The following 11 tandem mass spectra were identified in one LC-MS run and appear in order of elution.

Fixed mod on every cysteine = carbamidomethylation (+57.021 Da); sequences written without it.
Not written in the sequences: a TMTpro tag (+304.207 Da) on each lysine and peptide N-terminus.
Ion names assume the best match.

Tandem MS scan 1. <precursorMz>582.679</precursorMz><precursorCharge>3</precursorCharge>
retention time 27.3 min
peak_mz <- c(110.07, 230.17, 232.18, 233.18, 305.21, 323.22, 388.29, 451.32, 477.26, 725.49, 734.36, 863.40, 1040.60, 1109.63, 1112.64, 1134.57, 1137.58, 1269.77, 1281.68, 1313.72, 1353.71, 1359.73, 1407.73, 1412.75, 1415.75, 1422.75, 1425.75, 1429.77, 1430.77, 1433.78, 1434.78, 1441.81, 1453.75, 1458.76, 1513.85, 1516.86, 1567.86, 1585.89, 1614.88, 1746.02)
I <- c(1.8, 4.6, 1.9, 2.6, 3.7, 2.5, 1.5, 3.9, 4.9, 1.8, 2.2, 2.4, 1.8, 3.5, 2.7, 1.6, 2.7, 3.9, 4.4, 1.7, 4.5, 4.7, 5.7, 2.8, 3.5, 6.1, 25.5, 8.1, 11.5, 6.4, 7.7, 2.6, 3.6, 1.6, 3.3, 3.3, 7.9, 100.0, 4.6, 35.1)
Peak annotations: 1746.02 (p), 477.26 (b2), 1269.77 (y6), 451.32 (y1), 305.21 (tag ion), 863.40 (b6), 734.36 (b5)
Ranking: {"GDAGEEKK": 0.90}
Chemical formula: C57[13C]21H131N13[15N]6O24 | Matched intensity: 18% | Residues whose order the peaks leave open: G1-D2, A3-E5

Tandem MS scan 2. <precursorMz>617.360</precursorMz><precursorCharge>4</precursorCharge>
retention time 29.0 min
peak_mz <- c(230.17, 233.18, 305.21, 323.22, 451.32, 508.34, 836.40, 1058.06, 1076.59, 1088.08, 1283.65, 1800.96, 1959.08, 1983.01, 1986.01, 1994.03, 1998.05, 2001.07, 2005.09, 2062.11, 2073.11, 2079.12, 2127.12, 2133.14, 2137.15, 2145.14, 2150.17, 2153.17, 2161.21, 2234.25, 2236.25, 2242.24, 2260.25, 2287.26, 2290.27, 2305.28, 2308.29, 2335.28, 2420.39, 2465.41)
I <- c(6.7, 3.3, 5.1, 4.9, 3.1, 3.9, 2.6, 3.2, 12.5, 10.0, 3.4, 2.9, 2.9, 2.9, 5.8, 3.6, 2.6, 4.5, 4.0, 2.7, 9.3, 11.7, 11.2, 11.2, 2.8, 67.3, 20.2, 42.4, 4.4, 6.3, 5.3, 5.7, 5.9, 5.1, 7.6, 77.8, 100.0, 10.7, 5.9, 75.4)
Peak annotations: 305.21 (tag ion), 508.34 (y2), 451.32 (y1), 1959.08 (b9), 836.40 (b5)
Ranking: {"GSEEEEKKEGK": 0.90}
Chemical formula: C82[13C]28H184N18[15N]8O35 | Matched intensity: 3% | Residues whose order the peaks leave open: G1-E5, E6-E9

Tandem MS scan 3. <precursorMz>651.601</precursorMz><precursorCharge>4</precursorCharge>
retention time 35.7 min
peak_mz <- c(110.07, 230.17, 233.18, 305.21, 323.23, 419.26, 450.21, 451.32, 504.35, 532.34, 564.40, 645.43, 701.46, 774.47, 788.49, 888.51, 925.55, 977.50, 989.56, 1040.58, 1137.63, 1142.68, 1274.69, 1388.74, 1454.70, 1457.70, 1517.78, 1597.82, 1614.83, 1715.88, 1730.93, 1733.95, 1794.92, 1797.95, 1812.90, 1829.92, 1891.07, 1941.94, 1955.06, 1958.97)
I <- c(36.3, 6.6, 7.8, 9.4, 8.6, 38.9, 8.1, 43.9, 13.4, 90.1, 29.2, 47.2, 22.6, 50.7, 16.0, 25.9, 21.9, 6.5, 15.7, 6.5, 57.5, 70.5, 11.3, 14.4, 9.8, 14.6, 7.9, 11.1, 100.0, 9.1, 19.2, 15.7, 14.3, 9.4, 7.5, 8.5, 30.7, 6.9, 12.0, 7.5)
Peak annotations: 1614.83 (y11), 532.34 (b2), 1137.63 (y7), 774.47 (b4), 645.43 (b3), 451.32 (y1), 419.26 (b1), 110.07 (imm(H)), 564.40 (y2), 888.51 (b5), 701.46 (y3), 925.55 (y5), 788.49 (y4), 989.56 (b6), 1388.74 (y9), 504.35 (a2), 1274.69 (y8), 1597.82 (y11-17), 305.21 (tag ion), 1715.88 (y12), 1829.92 (y13), 1517.78 (y10), 1812.90 (y13-17), 1958.97 (y14), 1941.94 (y14-17), 1040.58 (y6)
Ranking: {"NILENTPENHPDHSHLK": 0.99}
Chemical formula: C101[13C]14H181N29[15N]4O35 | Matched intensity: 75% | Residues whose order the peaks leave open: none

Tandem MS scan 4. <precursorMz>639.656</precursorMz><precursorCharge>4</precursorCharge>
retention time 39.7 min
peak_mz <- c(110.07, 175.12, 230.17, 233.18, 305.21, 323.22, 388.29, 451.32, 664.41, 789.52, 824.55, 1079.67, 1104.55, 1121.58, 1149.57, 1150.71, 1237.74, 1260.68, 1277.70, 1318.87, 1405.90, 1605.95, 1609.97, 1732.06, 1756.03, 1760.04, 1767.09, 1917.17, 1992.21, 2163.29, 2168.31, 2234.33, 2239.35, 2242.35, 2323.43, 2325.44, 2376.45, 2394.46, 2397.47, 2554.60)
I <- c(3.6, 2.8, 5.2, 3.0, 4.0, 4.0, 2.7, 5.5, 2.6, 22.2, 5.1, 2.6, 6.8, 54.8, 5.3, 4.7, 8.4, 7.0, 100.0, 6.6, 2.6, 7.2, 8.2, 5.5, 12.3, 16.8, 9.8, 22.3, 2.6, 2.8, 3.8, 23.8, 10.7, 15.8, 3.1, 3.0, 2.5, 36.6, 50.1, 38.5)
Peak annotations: 789.52 (y5), 1767.09 (b9), 1237.74 (b7), 1318.87 (y7), 1732.06 (y12), 451.32 (y1), 824.55 (b2), 1150.71 (b6), 305.21 (tag ion), 1992.21 (b12), 1405.90 (y8), 1079.67 (b5)
Ranking: {"SKPSAASPKPGALK": 0.90}
Chemical formula: C91[13C]28H203N21[15N]8O30 | Matched intensity: 15% | Residues whose order the peaks leave open: S1-K2, P3-A5, P8-K9, P10-A12

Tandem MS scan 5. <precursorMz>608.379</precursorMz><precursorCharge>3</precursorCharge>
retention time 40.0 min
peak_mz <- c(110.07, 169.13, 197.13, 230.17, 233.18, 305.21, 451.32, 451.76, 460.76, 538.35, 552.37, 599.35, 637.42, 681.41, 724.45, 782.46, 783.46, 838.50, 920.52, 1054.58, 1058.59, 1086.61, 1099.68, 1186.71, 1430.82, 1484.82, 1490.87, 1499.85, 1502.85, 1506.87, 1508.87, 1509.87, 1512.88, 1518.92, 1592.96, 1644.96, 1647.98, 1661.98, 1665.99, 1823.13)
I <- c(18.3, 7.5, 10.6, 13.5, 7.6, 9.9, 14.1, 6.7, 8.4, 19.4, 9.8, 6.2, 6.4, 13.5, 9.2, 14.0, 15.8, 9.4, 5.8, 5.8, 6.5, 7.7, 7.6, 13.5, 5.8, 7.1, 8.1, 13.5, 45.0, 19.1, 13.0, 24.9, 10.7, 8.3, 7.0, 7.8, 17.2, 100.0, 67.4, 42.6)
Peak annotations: 1823.13 (p), 538.35 (y2), 451.32 (y1), 1186.71 (b5), 305.21 (tag ion), 838.50 (y5), 724.45 (y4), 1086.61 (y7), 1099.68 (b4), 637.42 (y3)
Ranking: {"KTFNSVSK": 0.90}
Chemical formula: C64[13C]21H142N14[15N]6O22 | Matched intensity: 22% | Residues whose order the peaks leave open: T2-F3

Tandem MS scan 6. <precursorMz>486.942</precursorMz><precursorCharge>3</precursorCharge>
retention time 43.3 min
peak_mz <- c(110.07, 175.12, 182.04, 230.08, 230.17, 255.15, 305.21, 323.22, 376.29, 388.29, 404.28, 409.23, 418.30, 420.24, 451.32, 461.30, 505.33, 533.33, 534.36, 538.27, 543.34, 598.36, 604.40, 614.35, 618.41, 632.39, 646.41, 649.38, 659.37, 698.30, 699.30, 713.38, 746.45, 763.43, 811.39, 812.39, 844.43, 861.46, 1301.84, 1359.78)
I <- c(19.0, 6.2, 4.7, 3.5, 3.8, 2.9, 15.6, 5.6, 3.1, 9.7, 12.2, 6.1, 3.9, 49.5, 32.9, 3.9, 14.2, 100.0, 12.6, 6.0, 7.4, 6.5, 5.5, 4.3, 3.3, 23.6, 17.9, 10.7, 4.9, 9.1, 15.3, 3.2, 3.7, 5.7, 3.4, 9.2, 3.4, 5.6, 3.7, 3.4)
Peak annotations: 533.33 (b2), 420.24 (b1), 451.32 (y1), 632.39 (b3), 305.21 (tag ion), 505.33 (a2), 534.36 (y2-64), 649.38 (y3-64), 598.36 (y2), 763.43 (y4-64), 861.46 (b5), 604.40 (a3), 230.08 (internal ND), 844.43 (b5-17), 713.38 (y3)
Ranking: {"DLVNDM[Oxidation]K": 0.99}
Chemical formula: C50[13C]14H109N11[15N]4O20S | Matched intensity: 63% | Residues whose order the peaks leave open: none
Probable second peptide in the scan: VEILCEHPR/3 at m/z 486.27, with 175.12 (y1), 409.23 (y3), 538.27 (y4), 646.41 (b3), 698.30 (y5), 811.39 (y6)

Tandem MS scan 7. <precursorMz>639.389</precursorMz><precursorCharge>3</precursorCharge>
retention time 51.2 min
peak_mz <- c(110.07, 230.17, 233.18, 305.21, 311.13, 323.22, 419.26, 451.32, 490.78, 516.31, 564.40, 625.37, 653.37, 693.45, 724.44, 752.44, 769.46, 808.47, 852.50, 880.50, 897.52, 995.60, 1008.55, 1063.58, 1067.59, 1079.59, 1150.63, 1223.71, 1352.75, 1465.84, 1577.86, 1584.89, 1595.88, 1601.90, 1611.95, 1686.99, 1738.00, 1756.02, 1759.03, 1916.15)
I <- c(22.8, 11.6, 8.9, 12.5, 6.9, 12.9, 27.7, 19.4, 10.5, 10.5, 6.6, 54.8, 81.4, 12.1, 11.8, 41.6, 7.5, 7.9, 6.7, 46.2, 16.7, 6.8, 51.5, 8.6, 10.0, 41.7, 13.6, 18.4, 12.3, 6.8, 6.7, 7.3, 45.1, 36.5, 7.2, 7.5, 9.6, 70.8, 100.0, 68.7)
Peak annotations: 1916.15 (p), 451.32 (y1), 1223.71 (b5), 305.21 (tag ion), 1352.75 (b6), 693.45 (y3), 808.47 (y4), 1465.84 (b7), 995.60 (b3), 564.40 (y2)
Ranking: {"EKELDELK": 0.90}
Chemical formula: C67[13C]21H149N13[15N]6O26 | Matched intensity: 18% | Residues whose order the peaks leave open: E1-E3

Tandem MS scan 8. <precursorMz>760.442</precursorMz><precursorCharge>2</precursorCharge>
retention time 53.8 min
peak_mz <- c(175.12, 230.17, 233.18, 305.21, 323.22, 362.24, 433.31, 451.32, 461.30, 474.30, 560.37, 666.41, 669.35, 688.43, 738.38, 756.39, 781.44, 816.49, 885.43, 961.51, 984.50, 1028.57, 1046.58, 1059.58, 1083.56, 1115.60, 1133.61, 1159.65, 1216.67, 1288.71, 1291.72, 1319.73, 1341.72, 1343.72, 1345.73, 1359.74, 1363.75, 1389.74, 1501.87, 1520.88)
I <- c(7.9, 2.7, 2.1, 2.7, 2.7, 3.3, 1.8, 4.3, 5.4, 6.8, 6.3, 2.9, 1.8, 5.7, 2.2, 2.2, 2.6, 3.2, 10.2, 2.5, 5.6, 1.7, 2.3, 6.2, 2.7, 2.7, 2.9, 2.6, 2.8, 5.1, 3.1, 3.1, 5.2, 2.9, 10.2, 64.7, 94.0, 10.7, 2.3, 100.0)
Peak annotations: 175.12 (y1), 474.30 (y4), 560.37 (b3), 1059.58 (y9), 688.43 (b4), 461.30 (b2), 362.24 (b1), 816.49 (b5), 1133.61 (b8), 1115.60 (b8-18), 305.21 (tag ion), 1046.58 (b7), 433.31 (a2), 1028.57 (b7-18)
Ranking: {"GVVQQTESLVR": 0.90}
Chemical formula: C59[13C]7H115N17[15N]2O21 | Matched intensity: 14% | Residues whose order the peaks leave open: T6-E7, L9-V10
Probable second peptide in the scan: YSNSEVVTGSGLDSQK/3 at m/z 760.41, with 451.32 (y1), 666.41 (y3), 669.35 (b3), 756.39 (b4), 781.44 (y4), 885.43 (b5), 984.50 (b6), 1083.56 (b7)

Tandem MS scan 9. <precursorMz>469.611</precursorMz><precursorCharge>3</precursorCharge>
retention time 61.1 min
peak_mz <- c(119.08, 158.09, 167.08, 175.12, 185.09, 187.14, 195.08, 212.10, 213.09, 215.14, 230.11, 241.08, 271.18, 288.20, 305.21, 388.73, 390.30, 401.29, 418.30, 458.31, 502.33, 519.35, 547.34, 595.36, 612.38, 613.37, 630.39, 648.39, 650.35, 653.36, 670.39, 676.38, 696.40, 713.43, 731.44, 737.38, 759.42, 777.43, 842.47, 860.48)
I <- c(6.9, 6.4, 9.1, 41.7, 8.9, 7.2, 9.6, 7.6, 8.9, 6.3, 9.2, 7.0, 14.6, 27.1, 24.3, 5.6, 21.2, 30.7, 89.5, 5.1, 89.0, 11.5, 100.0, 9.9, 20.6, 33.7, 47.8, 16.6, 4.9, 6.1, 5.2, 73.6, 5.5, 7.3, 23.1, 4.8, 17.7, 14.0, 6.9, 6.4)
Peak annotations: 547.34 (b2), 418.30 (b1), 502.33 (y4), 676.38 (b3), 630.39 (y5), 175.12 (y1), 613.37 (y5-17), 401.29 (y3), 288.20 (y2), 305.21 (tag ion), 731.44 (y6), 390.30 (a1), 612.38 (y5-18), 759.42 (b4-18), 648.39 (a3), 271.18 (y2-17), 777.43 (b4), 519.35 (a2), 230.11 (internal TQ), 212.10 (internal TQ-18), 713.43 (y6-18), 187.14 (internal TL-28), 842.47 (y7-18), 860.48 (y7), 158.09 (y1-17), 215.14 (internal TL)
Ranking: {"LEETQTLLR": 0.99}
Chemical formula: C55[13C]7H108N14[15N]2O20 | Matched intensity: 89% | Residues whose order the peaks leave open: none

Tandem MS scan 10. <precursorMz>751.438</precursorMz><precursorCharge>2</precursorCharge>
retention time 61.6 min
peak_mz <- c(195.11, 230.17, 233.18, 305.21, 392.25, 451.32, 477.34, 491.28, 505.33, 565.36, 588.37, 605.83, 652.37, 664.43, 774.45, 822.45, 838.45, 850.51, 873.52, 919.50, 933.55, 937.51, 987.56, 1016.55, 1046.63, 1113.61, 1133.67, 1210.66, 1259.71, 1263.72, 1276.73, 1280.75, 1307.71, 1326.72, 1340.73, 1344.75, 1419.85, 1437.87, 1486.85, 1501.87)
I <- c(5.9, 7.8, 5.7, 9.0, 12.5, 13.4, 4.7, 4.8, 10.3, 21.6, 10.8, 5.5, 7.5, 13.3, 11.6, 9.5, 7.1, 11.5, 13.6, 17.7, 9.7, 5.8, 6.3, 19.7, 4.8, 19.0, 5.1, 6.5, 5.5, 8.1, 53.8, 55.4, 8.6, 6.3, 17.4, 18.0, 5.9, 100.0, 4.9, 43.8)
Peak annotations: 1501.87 (p), 565.36 (y2), 919.50 (b5-18), 873.52 (b5-64), 451.32 (y1), 664.43 (y3), 392.25 (b1), 774.45 (b4-64), 850.51 (y4), 588.37 (b3-64), 505.33 (b2), 933.55 (y5-64), 305.21 (tag ion), 652.37 (b3), 838.45 (b4), 987.56 (b6-64), 937.51 (b5), 1046.63 (y6-64), 477.34 (a2)
Ranking: {"SLM[Oxidation]WVNK": 0.99}
Chemical formula: C56[13C]14H114N12[15N]4O17S | Matched intensity: 39% | Residues whose order the peaks leave open: none

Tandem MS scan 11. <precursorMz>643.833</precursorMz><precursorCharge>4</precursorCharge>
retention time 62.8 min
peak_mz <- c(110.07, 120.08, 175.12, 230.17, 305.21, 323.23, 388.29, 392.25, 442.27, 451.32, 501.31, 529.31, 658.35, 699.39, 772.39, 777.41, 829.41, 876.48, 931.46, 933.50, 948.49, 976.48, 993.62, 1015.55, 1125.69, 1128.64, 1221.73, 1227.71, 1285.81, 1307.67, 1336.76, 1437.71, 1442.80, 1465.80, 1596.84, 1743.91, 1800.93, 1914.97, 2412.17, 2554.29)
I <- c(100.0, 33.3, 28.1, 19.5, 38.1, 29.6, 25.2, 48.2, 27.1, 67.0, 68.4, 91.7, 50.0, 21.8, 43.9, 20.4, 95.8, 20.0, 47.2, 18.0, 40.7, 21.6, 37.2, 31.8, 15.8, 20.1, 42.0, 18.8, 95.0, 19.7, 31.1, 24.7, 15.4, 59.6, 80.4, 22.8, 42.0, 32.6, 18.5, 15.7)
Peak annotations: 110.07 (imm(H)), 829.41 (b5), 529.31 (b2), 1596.84 (y10), 501.31 (a2), 1465.80 (y9), 658.35 (b3), 392.25 (b1), 772.39 (b4), 1800.93 (y12), 1221.73 (y7), 948.49 (a6), 305.21 (tag ion), 993.62 (y5), 120.08 (imm(F)), 1914.97 (y13), 1336.76 (y8), 175.12 (y1), 1743.91 (y11), 976.48 (b6)
Ranking: {"SHENGFMEDLDKTWVR": 0.99}
Chemical formula: C101[13C]14H176N26[15N]4O34S | Matched intensity: 64% | Residues whose order the peaks leave open: L10-D11, K12-V15

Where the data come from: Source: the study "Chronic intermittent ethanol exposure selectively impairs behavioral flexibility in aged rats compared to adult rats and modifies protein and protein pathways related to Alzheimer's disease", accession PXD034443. The origin of the sample is Rattus norvegicus. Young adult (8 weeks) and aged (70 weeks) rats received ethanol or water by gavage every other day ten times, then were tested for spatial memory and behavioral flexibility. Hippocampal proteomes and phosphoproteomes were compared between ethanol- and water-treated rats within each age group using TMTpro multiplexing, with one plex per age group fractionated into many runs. The sample: material: hippocampus; time: aged (70 weeks old at start); tmt mix: ethanol gavage and water gavage rats; fraction: 22. Digested with trypsin. The data come from Q Exactive HF.